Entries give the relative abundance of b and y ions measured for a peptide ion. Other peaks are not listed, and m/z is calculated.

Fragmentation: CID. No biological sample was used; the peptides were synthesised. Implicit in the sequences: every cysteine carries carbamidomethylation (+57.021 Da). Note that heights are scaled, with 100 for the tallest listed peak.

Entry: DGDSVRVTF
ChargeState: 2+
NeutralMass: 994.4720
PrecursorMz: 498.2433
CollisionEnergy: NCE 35
|mass|rel_int (%)|ion|
|---:|---:|---:|
|166.086|39|y1|
|173.056|7|b2|
|267.134|29|y2|
|288.083|20|b3|
|354.706|2|y6^2|
|365.180|3|b7^2|
|366.202|11|y3|
|375.115|20|b4|
|412.219|9|y7^2|
|415.704|83|b8^2|
|440.730|4|y8^2|
|474.183|23|b5|
|522.303|78|y4|
|621.372|37|y5|
|630.284|22|b6|
|708.404|46|y6|
|729.353|52|b7|
|823.431|10|y7|
|830.400|100|b8|

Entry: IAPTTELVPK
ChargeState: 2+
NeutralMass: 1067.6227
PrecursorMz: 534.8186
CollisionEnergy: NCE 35
|mass|rel_int (%)|ion|
|---:|---:|---:|
|185.128|2|b2|
|244.166|2|y2|
|442.758|100|y8^2|
|478.277|1|y9^2|
|825.472|5|b8|
|884.509|13|y8|

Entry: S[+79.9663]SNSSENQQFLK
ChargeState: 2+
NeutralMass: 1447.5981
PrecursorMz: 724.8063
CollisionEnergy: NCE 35
|mass|rel_int (%)|ion|
|---:|---:|---:|
|255.038|5|b2|
|260.197|29|y2|
|369.081|23|b3|
|389.216|4|y6^2|
|407.265|68|y3|
|453.738|4|y7^2|
|456.113|25|b4|
|497.254|3|y8^2|
|535.324|89|y4|
|540.770|12|y9^2|
|543.145|17|b5|
|597.791|58|y10^2|
|641.307|9|y11^2|
|663.382|37|y5|
|672.187|12|b6|
|777.425|81|y6|
|786.230|11|b7|
|906.468|67|y7|
|914.289|11|b8|
|993.500|69|y8|
|1042.347|13|b9|
|1080.532|100|y9|
|1189.416|12|b10|
|1194.575|1|y10|
|1302.500|18|b11|

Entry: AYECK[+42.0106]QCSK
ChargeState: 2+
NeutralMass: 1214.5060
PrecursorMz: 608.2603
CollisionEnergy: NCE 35
|mass|rel_int (%)|ion|
|---:|---:|---:|
|234.145|12|y2|
|235.108|30|b2|
|346.673|3|y5^2|
|364.150|13|b3|
|394.175|53|y3|
|426.689|10|y6^2|
|491.210|79|y7^2|
|522.234|52|y4|
|524.181|9|b4|
|572.742|34|y8^2|
|692.340|40|y5|
|694.286|22|b5|
|822.345|24|b6|
|852.370|100|y6|
|981.413|81|y7|
|982.376|53|b7|
|1069.408|15|b8|

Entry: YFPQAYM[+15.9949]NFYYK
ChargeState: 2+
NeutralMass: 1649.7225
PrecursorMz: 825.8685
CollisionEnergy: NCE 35
|mass|rel_int (%)|ion|
|---:|---:|---:|
|607.287|17|b5|
|744.337|17|y11^2|
|881.386|33|y6|
|1044.450|67|y7|
|1115.487|67|y8|
|1340.598|100|y10|
|1341.561|33|b10|

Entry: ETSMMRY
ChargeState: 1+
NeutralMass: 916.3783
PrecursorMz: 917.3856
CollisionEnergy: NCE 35
|mass|rel_int (%)|ion|
|---:|---:|---:|
|318.130|1|b3|
|338.182|3|y2|
|449.170|2|b4|
|469.223|3|y3|
|580.211|2|b5|
|600.263|4|y4|
|687.295|27|y5|
|736.312|72|b6|
|788.343|100|y6|